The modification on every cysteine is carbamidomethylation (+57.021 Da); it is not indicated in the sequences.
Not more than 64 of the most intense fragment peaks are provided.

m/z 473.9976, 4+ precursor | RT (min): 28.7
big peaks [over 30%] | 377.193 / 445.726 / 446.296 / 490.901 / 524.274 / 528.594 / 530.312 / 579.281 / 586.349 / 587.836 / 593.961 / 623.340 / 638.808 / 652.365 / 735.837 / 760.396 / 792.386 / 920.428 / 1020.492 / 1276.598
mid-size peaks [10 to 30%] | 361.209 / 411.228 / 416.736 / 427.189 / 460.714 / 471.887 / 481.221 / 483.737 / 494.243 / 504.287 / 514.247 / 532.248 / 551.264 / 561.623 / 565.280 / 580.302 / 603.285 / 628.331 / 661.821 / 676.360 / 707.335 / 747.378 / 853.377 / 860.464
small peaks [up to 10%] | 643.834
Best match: IPVLGHADGICHVYVDK
ID confidence: 0.99
Chemical formula: C85H133N23O24S; Monoisotopic mass: 1891.9615 Da; Precursor mass error: -0.1 ppm; Share of listed intensity explained: 55%; Order not shown by the fragments: D8-G9, V15-K17
Peak assignments: y14++ 792.386, y16++++ 445.726, y4 524.274, y13++ 735.837, y14+++ 528.594, y11 1276.598, y5 623.340, y16+++ 593.961, y7 920.428, y13+++ 490.901, y6 760.396, y11++ 638.808, y12+++ 471.887, y3 361.209, y12++ 707.335, y15+++ 561.623, b9 860.464, y10++ 603.285, b13-H2O++ 676.360, y7++ 460.714

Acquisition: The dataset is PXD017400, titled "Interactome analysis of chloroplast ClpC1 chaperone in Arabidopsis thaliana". The sample under study is from Arabidopsis thaliana. Conditions of this sample: material: rosette leaf, StrepTactin affinity eluate. The enzyme used for digestion was trypsin. Tandem mass spectra were obtained on Q Exactive.